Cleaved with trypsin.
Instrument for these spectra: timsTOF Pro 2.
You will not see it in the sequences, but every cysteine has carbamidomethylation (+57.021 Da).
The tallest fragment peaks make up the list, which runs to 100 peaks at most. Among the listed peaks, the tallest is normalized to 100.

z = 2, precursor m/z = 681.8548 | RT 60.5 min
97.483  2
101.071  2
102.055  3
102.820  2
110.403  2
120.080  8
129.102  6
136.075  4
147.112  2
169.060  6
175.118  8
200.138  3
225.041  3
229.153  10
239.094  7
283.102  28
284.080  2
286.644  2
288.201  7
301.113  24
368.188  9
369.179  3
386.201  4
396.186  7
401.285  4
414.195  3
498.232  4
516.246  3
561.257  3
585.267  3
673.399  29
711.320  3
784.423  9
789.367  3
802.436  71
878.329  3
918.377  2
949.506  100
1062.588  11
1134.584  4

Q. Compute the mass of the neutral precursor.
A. It comes to 1361.695 Da, via (m/z − 1.00728) × 2.

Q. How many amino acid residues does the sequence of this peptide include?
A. The peptide is 12 residues long.

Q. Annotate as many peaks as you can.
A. 175.118 y1 +R | 288.201 y2 +L | 401.285 y3 +I | 673.399 y6 +SNA | 802.436 y7 +E | 949.506 y8 +F | 1062.588 y9 +L | 301.113 b3 +EGN | 414.195 b4 +L | 784.423 y7-H2O | 169.060 b2-H2O | 283.102 b3-H2O | 396.186 b4-H2O | 102.055 a1 | 386.201 a4 | 120.080 immonium F

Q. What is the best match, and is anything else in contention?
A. EGNLFESNAILR - 0.99

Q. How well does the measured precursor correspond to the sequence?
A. The computed m/z is 681.8542; the error is therefore +0.8 ppm.

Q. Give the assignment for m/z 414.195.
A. At m/z 414.195: b4, corresponding to the first 4 residues (EGNL), charge 1+.